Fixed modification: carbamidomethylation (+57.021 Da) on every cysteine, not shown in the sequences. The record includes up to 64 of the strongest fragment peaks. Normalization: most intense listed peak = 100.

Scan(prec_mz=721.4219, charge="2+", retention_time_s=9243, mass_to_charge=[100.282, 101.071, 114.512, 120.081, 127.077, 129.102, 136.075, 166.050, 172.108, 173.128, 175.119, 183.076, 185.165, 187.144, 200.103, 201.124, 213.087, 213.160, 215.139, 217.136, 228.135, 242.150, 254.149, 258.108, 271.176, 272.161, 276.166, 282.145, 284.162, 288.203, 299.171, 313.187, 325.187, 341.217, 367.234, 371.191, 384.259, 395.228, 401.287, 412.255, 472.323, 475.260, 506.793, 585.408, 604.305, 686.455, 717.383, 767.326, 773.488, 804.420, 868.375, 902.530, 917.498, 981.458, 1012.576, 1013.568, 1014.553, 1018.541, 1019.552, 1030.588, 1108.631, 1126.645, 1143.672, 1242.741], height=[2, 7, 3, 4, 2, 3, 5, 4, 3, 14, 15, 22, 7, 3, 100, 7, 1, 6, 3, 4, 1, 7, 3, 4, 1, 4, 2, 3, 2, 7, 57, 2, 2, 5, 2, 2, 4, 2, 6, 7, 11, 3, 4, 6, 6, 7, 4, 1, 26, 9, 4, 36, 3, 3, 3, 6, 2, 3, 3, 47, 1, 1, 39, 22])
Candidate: AQVLQESTLALLR
How sure: firm
Molecular formula: C63H112N18O20
Cleavages seen: 11 of 12
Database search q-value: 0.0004
Source protein: DUF1517 domain-containing protein (Osc7112_2303, K9VHN7)
Location: 168-180
Residues whose order the peaks leave open: A1-Q2
Marked peaks:
* 101.071 = immonium Q
* 172.108 = a2
* 175.119 = y1
* 183.076 = b2-NH3
* 185.165 = internal VL-CO
* 187.144 = internal TL-CO
* 200.103 = b2
* 213.160 = internal VL
* 215.139 = internal TL
* 228.135 = internal QV
* 242.150 = internal LQ
* 258.108 = internal QE
* 271.176 = a3
* 282.145 = b3-NH3
* 288.203 = y2
* 299.171 = b3
* 341.217 = internal QVL
* 371.191 = internal LQE
* 384.259 = y3-NH3
* 395.228 = b4-NH3
* 401.287 = y3
* 412.255 = b4
* 472.323 = y4
* 506.793 = y9-H2O++
* 585.408 = y5
* 686.455 = y6
* 773.488 = y7
* 902.530 = y8
* 1012.576 = y9-H2O
* 1013.568 = y9-NH3
* 1030.588 = y9
* 1126.645 = y10-NH3
* 1143.672 = y10
* 1242.741 = y11

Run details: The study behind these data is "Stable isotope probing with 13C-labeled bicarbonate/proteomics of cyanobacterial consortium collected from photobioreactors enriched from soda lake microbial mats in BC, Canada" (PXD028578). Origin (species): Phormidium sp. OSCR. Cell pellets lysed in SDT buffer with bead beating and heating; FASP tryptic digestion; nanoLC on 50 cm PepMap C18 column, 260 min gradient, Q Exactive Plus Orbitrap; 13C/12C of peptides by Calis-p. Sample details: material: cell pellet; treatment: 13C-bicarbonate (2% 13C); setting: stirred photobioreactor, 16:8 h light:dark. The peptides come from proteins digested with trypsin. Method used for fragmentation: HCD.